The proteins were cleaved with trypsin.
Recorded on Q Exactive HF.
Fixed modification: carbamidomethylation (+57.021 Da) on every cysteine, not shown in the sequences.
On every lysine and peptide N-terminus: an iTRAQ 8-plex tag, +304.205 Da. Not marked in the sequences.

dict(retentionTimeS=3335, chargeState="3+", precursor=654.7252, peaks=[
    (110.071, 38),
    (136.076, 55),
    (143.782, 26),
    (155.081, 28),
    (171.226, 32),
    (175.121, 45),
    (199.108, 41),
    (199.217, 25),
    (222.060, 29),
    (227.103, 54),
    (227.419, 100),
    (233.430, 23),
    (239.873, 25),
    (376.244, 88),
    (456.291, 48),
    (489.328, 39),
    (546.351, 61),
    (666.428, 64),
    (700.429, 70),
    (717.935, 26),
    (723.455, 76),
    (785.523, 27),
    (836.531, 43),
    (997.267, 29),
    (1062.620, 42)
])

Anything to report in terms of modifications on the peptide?
No, none to report.

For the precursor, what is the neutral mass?
With 1.00728 as the proton mass, (m/z − 1.00728) × 3 = 1961.154 Da.

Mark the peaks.
y(1) at 175.121, y(4) at 456.291, y(6) at 666.428, y(7) at 723.455, y(8) at 836.531, y(10) at 1062.620, b(1) at 376.244, b(2) at 489.328, b(3) at 546.351, b(5) at 700.429, internal-GP at 155.081, internal-PE-CO at 199.108, internal-PE at 227.103

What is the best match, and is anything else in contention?
ALGPGLSPELGPLPALR (prob. 0.99)

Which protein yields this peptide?
Leucine-rich repeat-containing protein 47 (LRRC47, A0A452FPE3), residues 114 to 130; the same sequence is also encoded elsewhere (other genes: 1).

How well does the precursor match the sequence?
The error is -4.0 ppm, given a calculated m/z of 654.7278.